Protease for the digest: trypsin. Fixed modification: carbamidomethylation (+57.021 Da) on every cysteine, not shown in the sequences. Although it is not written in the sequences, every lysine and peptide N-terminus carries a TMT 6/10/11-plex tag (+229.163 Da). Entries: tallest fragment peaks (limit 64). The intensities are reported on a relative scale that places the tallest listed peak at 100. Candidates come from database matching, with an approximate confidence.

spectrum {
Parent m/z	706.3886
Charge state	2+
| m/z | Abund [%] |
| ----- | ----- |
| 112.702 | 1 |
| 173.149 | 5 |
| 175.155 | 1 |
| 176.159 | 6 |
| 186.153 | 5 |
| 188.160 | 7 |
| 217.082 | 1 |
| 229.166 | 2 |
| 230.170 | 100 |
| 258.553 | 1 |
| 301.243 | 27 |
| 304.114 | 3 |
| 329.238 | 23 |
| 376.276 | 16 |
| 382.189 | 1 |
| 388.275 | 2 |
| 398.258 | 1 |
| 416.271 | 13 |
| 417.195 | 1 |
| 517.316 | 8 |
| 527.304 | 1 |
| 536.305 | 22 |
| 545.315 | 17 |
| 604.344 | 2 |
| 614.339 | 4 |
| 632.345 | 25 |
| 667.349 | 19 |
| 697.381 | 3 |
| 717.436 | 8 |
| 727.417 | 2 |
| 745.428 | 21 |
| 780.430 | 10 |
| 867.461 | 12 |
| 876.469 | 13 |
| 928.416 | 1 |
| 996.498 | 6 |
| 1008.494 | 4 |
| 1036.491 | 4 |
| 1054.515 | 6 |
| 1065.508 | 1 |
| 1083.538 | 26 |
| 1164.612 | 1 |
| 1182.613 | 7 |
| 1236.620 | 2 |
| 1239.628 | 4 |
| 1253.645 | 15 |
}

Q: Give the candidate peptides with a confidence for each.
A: VSESLMCK [0.99]

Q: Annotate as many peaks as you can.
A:
y1: 376.276
y2: 536.305
y3: 667.349
y4: 780.430
y5: 867.461
y6: 996.498
y7: 1083.538
b1: 329.238
b2: 416.271
b3: 545.315
b4: 632.345
b5: 745.428
b6: 876.469
b7: 1036.491
b2-H2O: 398.258
b3-H2O: 527.304
b4-H2O: 614.339
b5-H2O: 727.417
a1: 301.243
a2: 388.275
a3: 517.316
a5: 717.436
precursor-H2O^2+: 697.381
int(SE): 217.082
int(SES): 304.114
int(SESL): 417.195
tag ion: 230.170

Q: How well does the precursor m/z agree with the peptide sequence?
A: The calculated value is m/z 706.3881, and the resulting error is +0.7 ppm.